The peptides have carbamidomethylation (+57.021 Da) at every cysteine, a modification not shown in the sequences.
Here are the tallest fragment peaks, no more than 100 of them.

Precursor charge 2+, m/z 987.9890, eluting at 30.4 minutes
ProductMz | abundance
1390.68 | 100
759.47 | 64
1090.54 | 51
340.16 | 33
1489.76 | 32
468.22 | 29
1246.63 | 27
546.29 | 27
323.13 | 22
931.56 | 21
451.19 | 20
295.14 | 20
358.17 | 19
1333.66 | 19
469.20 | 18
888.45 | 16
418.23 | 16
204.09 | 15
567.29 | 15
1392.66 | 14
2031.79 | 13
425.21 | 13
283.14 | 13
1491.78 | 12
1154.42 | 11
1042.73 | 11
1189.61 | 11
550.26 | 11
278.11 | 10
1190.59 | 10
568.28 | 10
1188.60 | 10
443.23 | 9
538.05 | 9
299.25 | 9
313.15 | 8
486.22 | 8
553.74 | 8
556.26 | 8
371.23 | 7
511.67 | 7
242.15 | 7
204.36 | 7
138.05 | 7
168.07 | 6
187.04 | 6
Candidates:
  EGK[Carbamyl]QVGSGVTTDQVQAEAK, probable, 90%
Calculated monoisotopic mass: 1973.9654 Da; Precursor error: -1.0 ppm; Intensity explained: 54%; Observed mass: 1973.963 Da; Residues whose order the peaks leave open: E1-K3, D12-V14, A16-K19
Peak assignments: b3-H2O at 340.16 | b3 at 358.17 | y4 at 418.23 | b9^2 at 443.23 | b4-H2O at 468.22 | b4-NH3 at 469.20 | b4 at 486.22 | y5 at 546.29 | b5-H2O at 567.29 | b5-NH3 at 568.28 | y8 at 888.45 | y10 at 1090.54 | y11 at 1189.61 | y12 at 1246.63 | y13 at 1333.66 | y14 at 1390.68 | y15 at 1489.76

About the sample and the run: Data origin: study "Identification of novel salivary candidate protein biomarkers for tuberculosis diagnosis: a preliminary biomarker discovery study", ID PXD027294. The sample was sourced from Homo sapiens. Sample conditions: material: saliva. The digesting enzyme was trypsin. The measurements used Q Exactive as the mass spectrometer and HCD for fragmentation.